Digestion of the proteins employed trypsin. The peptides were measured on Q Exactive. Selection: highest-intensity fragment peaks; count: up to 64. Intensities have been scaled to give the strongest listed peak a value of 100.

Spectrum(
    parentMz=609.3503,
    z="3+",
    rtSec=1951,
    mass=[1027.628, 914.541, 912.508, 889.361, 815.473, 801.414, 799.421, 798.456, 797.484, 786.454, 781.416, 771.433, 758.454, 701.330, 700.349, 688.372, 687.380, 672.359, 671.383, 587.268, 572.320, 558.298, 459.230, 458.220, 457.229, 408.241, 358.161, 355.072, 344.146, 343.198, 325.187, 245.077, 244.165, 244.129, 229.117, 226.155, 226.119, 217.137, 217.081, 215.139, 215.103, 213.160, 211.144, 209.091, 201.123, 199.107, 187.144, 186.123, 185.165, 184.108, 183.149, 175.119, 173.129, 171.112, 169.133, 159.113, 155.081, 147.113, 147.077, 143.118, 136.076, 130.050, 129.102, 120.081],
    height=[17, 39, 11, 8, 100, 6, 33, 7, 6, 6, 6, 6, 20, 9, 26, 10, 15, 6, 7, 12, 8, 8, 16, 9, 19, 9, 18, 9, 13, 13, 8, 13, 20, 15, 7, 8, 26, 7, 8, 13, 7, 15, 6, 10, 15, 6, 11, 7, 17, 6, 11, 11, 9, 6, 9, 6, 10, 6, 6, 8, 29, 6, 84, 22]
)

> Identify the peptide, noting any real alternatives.
* DKVDEIVLVGGSTRIPK, high, 99%

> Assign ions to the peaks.
815.473,y8
129.102,y1-H2O
914.541,y9
799.421,b7
700.349,b6
226.119,b2-H2O
244.165,y2
758.454,y7
457.229,internal VDEI
358.161,internal DEI
1027.628,y10
185.165,internal IV-CO
244.129,b2
213.160,internal IV
344.146,internal VDE
245.077,internal DE
343.198,b3
587.268,b5
183.149,internal IP-CO
912.508,b8
408.241,y8^2
458.220,b4
217.081,internal DE-CO
325.187,b3-H2O
226.155,y2-H2O
215.103,internal VD
672.359,a6
147.113,y1
211.144,internal IP
781.416,b7-H2O